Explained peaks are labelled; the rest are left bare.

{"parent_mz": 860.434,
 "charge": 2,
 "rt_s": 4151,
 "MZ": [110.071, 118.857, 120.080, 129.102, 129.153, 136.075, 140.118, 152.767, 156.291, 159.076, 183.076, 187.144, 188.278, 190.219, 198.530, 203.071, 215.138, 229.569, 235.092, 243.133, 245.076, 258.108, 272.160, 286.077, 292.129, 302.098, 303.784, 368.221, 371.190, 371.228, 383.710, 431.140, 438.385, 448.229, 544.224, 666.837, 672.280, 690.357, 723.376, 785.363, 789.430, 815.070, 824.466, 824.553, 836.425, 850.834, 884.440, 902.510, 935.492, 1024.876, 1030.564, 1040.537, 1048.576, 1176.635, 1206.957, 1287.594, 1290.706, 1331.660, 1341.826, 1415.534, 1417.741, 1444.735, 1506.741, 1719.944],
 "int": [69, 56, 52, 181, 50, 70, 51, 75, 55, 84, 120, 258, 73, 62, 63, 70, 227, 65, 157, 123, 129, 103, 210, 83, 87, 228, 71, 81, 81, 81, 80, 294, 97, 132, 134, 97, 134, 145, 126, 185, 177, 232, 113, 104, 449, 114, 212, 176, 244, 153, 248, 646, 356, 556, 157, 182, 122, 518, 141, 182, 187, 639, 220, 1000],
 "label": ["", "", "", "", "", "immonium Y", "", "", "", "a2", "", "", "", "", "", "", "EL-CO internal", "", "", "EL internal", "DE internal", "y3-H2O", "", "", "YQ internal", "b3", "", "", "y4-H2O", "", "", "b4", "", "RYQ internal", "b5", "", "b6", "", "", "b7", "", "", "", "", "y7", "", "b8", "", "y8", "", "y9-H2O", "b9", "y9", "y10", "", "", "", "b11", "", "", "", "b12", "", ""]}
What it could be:
1. DADELQLVRYQIEAG (99%)
Mods: none
Chemical formula: C74H118N20O27
Calculated monoisotopic mass: 1718.8475 Da
Cleavages seen: 9 of 14
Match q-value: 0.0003
From protein: FAT atypical cadherin 1 (FAT1, A0A3Q1M5W5)
Location: 595-609
Organism: Bos taurus
Observed mass: 1718.853 Da
Order not shown by the fragments: D1-D3, Y10-Q11, E13-G15

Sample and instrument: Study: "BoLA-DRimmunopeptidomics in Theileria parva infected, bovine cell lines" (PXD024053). organism=Bos taurus. Note that the peptides were measured with no protease digestion.